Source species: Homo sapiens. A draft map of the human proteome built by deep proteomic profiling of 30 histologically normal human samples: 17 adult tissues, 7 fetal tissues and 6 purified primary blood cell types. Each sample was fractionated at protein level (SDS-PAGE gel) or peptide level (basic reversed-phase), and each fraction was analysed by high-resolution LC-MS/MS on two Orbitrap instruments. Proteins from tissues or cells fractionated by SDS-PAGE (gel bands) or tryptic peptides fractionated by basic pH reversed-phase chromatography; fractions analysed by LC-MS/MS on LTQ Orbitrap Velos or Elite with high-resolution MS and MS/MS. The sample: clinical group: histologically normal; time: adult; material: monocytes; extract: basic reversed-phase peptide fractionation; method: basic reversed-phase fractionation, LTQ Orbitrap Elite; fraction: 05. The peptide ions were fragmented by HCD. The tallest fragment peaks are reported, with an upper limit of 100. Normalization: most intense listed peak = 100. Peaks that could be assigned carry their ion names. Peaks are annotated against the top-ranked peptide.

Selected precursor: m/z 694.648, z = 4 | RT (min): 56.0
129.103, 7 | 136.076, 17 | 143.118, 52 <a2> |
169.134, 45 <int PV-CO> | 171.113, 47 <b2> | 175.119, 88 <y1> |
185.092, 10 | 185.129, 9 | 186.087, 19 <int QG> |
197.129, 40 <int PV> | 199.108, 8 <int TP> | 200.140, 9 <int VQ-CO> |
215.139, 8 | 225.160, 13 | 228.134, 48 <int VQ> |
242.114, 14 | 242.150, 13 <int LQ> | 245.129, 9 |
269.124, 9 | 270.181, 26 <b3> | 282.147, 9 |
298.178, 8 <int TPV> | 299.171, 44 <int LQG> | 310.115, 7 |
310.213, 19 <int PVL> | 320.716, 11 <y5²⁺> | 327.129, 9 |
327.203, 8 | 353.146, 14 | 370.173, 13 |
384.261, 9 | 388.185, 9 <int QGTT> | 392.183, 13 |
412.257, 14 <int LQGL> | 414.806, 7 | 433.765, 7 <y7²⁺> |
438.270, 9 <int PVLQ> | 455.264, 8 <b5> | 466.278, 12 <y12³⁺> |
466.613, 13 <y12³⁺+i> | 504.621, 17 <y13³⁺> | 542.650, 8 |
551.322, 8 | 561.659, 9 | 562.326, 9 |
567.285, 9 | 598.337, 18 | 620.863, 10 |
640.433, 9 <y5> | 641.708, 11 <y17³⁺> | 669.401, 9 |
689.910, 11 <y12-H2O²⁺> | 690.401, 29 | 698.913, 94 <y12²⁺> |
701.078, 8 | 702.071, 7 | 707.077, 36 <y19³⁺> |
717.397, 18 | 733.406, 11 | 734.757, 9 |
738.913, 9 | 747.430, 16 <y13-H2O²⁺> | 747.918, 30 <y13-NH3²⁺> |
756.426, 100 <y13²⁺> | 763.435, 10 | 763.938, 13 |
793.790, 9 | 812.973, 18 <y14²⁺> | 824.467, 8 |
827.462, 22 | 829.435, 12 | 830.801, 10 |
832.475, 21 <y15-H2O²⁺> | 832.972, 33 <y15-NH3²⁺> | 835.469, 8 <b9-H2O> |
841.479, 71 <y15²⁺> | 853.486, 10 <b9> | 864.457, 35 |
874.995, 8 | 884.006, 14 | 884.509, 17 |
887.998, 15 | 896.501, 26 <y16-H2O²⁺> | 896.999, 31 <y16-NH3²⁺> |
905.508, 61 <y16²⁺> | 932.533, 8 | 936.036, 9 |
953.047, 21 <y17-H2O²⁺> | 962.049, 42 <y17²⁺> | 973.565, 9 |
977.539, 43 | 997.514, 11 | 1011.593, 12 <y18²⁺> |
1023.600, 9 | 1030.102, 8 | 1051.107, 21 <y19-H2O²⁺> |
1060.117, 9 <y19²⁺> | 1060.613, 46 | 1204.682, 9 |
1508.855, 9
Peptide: GLVQGTTPVLQGLN(+0.98)GAVFRPEVPLRR
Assignment confidence: 0.99
Also possible: n/a
Mods: deamidation on N14
Chemical formula: C124H207N37O35
Theoretical neutral mass: 2774.5555 Da
Intensity explained: 65%
Bonds covered: 14 of 25
Source protein: D-3-phosphoglycerate dehydrogenase (PHGDH, O43175)
Position in protein: 436-461
Protein's organism: Homo sapiens